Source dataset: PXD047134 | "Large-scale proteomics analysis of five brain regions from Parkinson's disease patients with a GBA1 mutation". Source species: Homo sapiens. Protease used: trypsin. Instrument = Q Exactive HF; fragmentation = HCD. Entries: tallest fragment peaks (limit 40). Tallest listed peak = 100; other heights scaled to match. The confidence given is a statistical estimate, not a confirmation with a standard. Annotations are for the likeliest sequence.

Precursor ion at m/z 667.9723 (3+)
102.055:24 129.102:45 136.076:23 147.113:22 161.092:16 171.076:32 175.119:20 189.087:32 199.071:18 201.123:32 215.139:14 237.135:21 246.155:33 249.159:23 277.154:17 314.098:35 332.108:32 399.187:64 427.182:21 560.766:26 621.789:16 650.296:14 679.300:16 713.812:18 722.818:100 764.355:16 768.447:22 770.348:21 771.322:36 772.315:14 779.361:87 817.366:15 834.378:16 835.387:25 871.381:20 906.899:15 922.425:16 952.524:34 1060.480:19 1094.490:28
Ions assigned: {"102.06": "a1+", "129.10": "y1-H2O+", "147.11": "y1+", "189.09": "a2+", "199.07": "b2-H2O+", "201.12": "internal-LS", "314.10": "b3-H2O+", "332.11": "b3+", "427.18": "b4-H2O+", "621.79": "y10++", "679.30": "y11++", "713.81": "y12-H2O++", "722.82": "y12++", "768.45": "y6+", "770.35": "y13-H2O++", "779.36": "y13++"}
ID: ESDILSDEDDDHRQTVK
Match confidence: highly likely, 90%
Modified residues: none | Elemental formula: C80H128N24O36 | Calculated mass: 2000.8923 Da | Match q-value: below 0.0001 | Protein's organism: Homo sapiens